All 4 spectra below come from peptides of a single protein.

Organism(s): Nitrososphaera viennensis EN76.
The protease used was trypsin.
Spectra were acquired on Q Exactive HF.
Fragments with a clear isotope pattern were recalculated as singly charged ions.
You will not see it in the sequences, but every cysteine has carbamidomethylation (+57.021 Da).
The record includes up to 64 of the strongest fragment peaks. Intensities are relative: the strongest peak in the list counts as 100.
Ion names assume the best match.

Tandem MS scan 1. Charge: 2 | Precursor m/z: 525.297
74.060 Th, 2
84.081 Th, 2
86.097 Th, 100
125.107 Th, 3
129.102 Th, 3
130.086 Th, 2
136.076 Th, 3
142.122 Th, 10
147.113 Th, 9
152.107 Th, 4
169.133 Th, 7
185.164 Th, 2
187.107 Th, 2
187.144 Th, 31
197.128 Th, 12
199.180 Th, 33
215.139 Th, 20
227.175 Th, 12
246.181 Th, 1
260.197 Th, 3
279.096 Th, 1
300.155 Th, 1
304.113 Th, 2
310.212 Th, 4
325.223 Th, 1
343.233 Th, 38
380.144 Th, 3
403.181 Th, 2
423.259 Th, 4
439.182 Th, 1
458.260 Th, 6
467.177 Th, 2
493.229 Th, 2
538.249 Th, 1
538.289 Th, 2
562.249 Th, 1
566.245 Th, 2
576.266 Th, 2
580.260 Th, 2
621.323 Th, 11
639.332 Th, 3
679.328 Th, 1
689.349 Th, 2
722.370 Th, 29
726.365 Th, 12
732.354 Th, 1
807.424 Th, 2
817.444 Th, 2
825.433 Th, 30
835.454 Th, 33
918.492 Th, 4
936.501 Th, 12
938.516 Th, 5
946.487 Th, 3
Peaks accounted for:
mz,ion
147.113,y1 +K
246.181,y2 +V
343.233,y3 +P
458.260,y4 +D
621.323,y5 +Y
722.370,y6 +T
835.454,y7 +L
936.501,y8 +T
215.139,b2 +LT
129.102,y1-H2O
130.086,y1-NH3
325.223,y3-H2O
817.444,y7-H2O
918.492,y8-H2O
197.128,b2-H2O
310.212,b3-H2O
689.349,b6-H2O
187.144,a2
279.096,int. YD
380.144,int. TYD
493.229,int. LTYD
74.060,immonium T
84.081,immonium K-NH3
86.097,immonium L/I
136.076,immonium Y
Interpretation: LTLTYDPVK [99%]

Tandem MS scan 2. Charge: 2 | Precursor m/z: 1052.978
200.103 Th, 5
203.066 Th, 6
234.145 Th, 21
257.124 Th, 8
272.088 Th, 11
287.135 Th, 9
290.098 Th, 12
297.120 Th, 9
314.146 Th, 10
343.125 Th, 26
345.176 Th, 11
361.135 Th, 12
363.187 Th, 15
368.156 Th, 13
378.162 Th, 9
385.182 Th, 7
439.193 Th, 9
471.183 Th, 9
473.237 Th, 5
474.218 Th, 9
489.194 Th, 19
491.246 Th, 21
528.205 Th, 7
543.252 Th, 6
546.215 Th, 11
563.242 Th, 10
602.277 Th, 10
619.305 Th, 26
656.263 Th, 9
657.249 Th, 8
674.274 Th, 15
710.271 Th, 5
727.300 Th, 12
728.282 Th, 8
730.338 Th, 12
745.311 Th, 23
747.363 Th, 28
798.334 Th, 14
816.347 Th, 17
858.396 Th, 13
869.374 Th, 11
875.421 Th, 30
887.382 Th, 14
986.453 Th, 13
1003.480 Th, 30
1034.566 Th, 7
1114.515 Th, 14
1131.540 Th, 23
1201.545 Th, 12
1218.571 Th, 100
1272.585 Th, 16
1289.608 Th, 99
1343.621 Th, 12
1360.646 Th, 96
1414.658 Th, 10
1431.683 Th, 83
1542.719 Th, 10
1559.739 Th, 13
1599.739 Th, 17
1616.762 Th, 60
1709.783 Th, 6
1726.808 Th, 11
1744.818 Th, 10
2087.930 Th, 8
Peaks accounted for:
mz,ion
234.145,y2 +SK
363.187,y3 +E
491.246,y4 +Q
619.305,y5 +Q
747.363,y6 +Q
875.421,y7 +Q
1003.480,y8 +Q
1131.540,y9 +Q
1218.571,y10 +S
1289.608,y11 +A
1360.646,y12 +A
1431.683,y13 +A
1559.739,y14 +Q
1616.762,y15 +G
1744.818,y16 +Q
203.066,b2 +SD
290.098,b3 +S
361.135,b4 +A
489.194,b5 +Q
546.215,b6 +G
674.274,b7 +Q
745.311,b8 +A
816.347,b9 +A
887.382,b10 +A
345.176,y3-H2O
473.237,y4-H2O
474.218,y4-NH3
602.277,y5-NH3
730.338,y6-NH3
858.396,y7-NH3
986.453,y8-NH3
1114.515,y9-NH3
1201.545,y10-NH3
1272.585,y11-NH3
1343.621,y12-NH3
1414.658,y13-NH3
1542.719,y14-NH3
1599.739,y15-NH3
1726.808,y16-H2O
272.088,b3-H2O
343.125,b4-H2O
471.183,b5-H2O
528.205,b6-H2O
656.263,b7-H2O
657.249,b7-NH3
727.300,b8-H2O
728.282,b8-NH3
798.334,b9-H2O
869.374,b10-H2O
200.103,int. AQ
257.124,int. QQ
287.135,int. SAQ
314.146,int. QGQ
385.182,int. QQQ
Interpretation: SDSAQGQAAASQQQQQQESK [99%]

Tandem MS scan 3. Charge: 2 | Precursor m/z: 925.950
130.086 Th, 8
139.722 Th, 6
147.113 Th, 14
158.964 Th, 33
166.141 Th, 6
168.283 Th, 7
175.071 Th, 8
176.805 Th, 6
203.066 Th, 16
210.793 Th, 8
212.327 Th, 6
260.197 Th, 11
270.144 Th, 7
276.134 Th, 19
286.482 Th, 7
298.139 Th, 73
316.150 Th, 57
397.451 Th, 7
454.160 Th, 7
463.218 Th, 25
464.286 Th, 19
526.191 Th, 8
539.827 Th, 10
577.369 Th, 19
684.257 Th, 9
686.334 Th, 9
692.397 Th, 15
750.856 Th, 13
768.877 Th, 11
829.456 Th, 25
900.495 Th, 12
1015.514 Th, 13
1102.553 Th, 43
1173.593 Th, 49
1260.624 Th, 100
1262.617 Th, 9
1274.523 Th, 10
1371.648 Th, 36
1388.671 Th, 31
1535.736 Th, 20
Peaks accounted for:
mz,ion
147.113,y1 +K
260.197,y2 +L
464.286,y4 +GF
577.369,y5 +I
692.397,y6 +D
829.456,y7 +H
900.495,y8 +A
1015.514,y9 +D
1102.553,y10 +S
1173.593,y11 +A
1260.624,y12 +S
1388.671,y13 +Q
1535.736,y14 +F
203.066,b2 +DS
316.150,b3 +L
463.218,b4 +F
1274.523,b12
130.086,y1-NH3
1371.648,y13-NH3
686.334,y13-NH3²⁺
298.139,b3-H2O
175.071,a2
276.134,int. FQ
Interpretation: DSLFQSASDAHDIGFLK [99%]

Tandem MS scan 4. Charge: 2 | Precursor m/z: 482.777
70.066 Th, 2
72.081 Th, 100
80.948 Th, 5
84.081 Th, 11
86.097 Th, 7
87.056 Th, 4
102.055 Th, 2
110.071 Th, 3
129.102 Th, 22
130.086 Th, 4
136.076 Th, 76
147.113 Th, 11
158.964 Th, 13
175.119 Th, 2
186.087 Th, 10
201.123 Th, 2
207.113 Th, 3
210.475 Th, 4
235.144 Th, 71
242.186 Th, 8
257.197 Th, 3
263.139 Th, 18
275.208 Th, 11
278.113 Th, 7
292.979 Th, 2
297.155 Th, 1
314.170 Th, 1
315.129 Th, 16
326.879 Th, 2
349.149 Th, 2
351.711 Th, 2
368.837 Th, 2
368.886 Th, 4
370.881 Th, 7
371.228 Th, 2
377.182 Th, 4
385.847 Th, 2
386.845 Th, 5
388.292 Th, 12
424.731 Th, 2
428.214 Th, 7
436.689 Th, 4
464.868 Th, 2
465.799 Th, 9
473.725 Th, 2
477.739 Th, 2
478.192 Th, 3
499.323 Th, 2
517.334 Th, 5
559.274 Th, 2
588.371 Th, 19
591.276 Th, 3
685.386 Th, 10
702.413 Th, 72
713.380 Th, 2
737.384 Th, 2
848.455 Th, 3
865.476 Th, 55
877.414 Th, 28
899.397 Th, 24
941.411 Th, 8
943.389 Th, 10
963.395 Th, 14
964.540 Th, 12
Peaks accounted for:
mz,ion
147.113,y1 +K
275.208,y2 +K
388.292,y3 +L
517.334,y4 +E
588.371,y5 +A
702.413,y6 +N
351.711,y6²⁺
865.476,y7 +Y
263.139,b2 +VY
377.182,b3 +N
129.102,y1-H2O
130.086,y1-NH3
257.197,y2-H2O
499.323,y4-H2O
685.386,y6-NH3
848.455,y7-NH3
424.731,y7-NH3²⁺
235.144,a2
964.540,precursor
186.087,int. NA
242.186,int. LK
278.113,int. YN
314.170,int. AEL
315.129,int. NAE
349.149,int. YNA
371.228,int. ELK
428.214,int. NAEL
478.192,int. YNAE
72.081,immonium V
84.081,immonium K-NH3
86.097,immonium L/I
87.056,immonium N
102.055,immonium E
136.076,immonium Y
Interpretation: VYNAELKK [99%]

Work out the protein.
ABC uptake transporter, substrate-binding protein (NVIE_024150, A0A060HND3).

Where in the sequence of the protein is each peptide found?
SDSAQGQAAASQQQQQQESK (33-52), VYNAELKK (287-294), LTLTYDPVK (312-320), DSLFQSASDAHDIGFLK (321-337).

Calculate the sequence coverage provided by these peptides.
54/364 residues (15%).